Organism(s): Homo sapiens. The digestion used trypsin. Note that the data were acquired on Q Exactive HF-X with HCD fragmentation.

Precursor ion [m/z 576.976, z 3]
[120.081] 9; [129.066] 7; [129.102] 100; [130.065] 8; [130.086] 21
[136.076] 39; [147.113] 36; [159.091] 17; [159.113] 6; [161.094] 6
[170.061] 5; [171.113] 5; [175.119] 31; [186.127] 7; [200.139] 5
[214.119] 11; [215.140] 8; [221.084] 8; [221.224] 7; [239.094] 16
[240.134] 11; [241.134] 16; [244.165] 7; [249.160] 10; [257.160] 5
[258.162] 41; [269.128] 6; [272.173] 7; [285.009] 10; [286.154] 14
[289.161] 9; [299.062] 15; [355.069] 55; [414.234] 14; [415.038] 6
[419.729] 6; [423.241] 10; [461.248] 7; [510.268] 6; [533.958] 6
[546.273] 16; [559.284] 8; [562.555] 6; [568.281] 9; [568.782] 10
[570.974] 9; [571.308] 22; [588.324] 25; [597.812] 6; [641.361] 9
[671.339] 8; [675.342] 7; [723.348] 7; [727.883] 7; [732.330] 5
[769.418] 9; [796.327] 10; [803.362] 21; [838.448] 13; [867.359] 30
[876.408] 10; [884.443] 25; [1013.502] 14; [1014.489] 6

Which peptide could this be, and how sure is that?
ELRELQDEKAELQK
Certainty: 99%

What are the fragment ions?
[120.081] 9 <unassigned>; [129.066] 7 <unassigned>; [129.102] 100 <y1-H2O>; [130.065] 8 <unassigned>; [130.086] 21 <y1-NH3>
[136.076] 39 <unassigned>; [147.113] 36 <y1>; [159.091] 17 <unassigned>; [159.113] 6 <unassigned>; [161.094] 6 <unassigned>
[170.061] 5 <unassigned>; [171.113] 5 <unassigned>; [175.119] 31 <unassigned>; [186.127] 7 <unassigned>; [200.139] 5 <unassigned>
[214.119] 11 <unassigned>; [215.140] 8 <a2>; [221.084] 8 <unassigned>; [221.224] 7 <unassigned>; [239.094] 16 <unassigned>
[240.134] 11 <unassigned>; [241.134] 16 <unassigned>; [244.165] 7 <unassigned>; [249.160] 10 <unassigned>; [257.160] 5 <y2-H2O>
[258.162] 41 <unassigned>; [269.128] 6 <unassigned>; [272.173] 7 <unassigned>; [285.009] 10 <unassigned>; [286.154] 14 <y5-NH3^2>
[289.161] 9 <unassigned>; [299.062] 15 <unassigned>; [355.069] 55 <unassigned>; [414.234] 14 <y7-H2O^2>; [415.038] 6 <unassigned>
[419.729] 6 <unassigned>; [423.241] 10 <y7^2>; [461.248] 7 <unassigned>; [510.268] 6 <b4-H2O>; [533.958] 6 <y13^3>
[546.273] 16 <unassigned>; [559.284] 8 <unassigned>; [562.555] 6 <unassigned>; [568.281] 9 <unassigned>; [568.782] 10 <unassigned>
[570.974] 9 <precursor-H2O^3>; [571.308] 22 <precursor-NH3^3>; [588.324] 25 <y5>; [597.812] 6 <b10-H2O^2>; [641.361] 9 <b5>
[671.339] 8 <b11^2>; [675.342] 7 <unassigned>; [723.348] 7 <unassigned>; [727.883] 7 <b12^2>; [732.330] 5 <unassigned>
[769.418] 9 <b6>; [796.327] 10 <unassigned>; [803.362] 21 <unassigned>; [838.448] 13 <unassigned>; [867.359] 30 <unassigned>
[876.408] 10 <unassigned>; [884.443] 25 <b7>; [1013.502] 14 <b8>; [1014.489] 6 <unassigned>